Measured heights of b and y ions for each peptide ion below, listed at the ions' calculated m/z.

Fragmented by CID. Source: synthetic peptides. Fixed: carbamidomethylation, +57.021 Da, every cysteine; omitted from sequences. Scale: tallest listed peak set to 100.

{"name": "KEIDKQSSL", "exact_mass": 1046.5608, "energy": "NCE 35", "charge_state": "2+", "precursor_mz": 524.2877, "masses": [219.134,258.145,306.166,371.229,415.224,434.225,458.740,460.240,486.256,562.320,614.351,677.346,742.409,790.430,829.441,916.473,919.473], "heights": [13,13,7,28,13,9,42,4,47,50,25,43,18,94,22,2,100], "label": ["y2","b2","y3","b3","b7++","y4","b8++","y8++","b4","y5","b5","y6","b6","y7","b7","b8","y8"]}

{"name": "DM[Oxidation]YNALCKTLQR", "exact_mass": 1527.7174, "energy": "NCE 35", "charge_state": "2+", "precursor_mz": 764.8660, "masses": [416.262,517.309,552.303,611.213,633.835,645.404,707.352,724.297,805.435,918.519,989.556,1103.599,1266.662], "heights": [14,36,14,14,29,29,79,100,64,50,36,21,7], "label": ["y3","y4","y9++","b5","y10++","y5","y11++","b6","y6","y7","y8","y9","y10"]}

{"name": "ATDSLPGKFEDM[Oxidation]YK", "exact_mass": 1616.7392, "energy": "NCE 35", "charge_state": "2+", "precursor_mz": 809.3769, "masses": [310.176,375.151,457.212,488.235,565.763,572.238,581.275,622.305,665.821,701.281,723.334,770.404,773.858,848.349,917.473,976.444,1033.466,1046.515,1130.519,1161.542,1243.603,1308.578,1471.641], "heights": [1,4,12,6,19,5,1,4,17,3,8,2,2,10,2,2,6,4,100,15,2,2,3], "label": ["y2","b4","y3","b5","y9++","y4","b11++","y10++","y11++","y5","y12++","b8","y13++","y6","b9","y7","y8","b10","y9","b11","y10","b12","b13"]}

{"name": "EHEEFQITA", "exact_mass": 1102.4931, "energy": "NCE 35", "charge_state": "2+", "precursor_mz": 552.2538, "masses": [191.103,304.187,432.245,457.206,487.733,507.730,525.194,579.314,672.262,800.321,913.405,1014.453], "heights": [15,5,4,9,5,100,8,1,4,10,35,2], "label": ["y2","y3","y4","b7++","y8++","b8++","b4","y5","b5","b6","b7","b8"]}

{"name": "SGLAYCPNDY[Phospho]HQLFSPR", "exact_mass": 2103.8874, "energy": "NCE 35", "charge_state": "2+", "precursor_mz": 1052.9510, "masses": [329.182,359.204,492.245,506.272,564.255,619.356,621.769,652.276,678.790,679.747,727.317,743.776,747.415,749.329,800.319,807.332,863.372,873.853,884.474,888.864,917.369,924.382,965.895,978.399,1009.435,1127.503,1221.428,1242.530,1356.573,1358.487,1453.626,1486.546,1599.630,1613.657,1746.698,1776.720,1833.730,1930.783], "heights": [7,34,7,30,6,28,3,17,17,10,58,5,22,6,5,64,15,3,20,11,8,65,10,47,34,35,5,9,18,26,100,16,9,5,8,3,1,2], "label": ["b4","y3","b5","y4","y8++","y5","y9++","b6","y10++","b11++","y11++","b12++","y6","b7","b13++","y12++","b8","b14++","y7","y13++","b15++","y14++","b16++","b9","y16++","y8","b10","y9","y10","b11","y11","b12","b13","y12","b14","y13","b15","b16"]}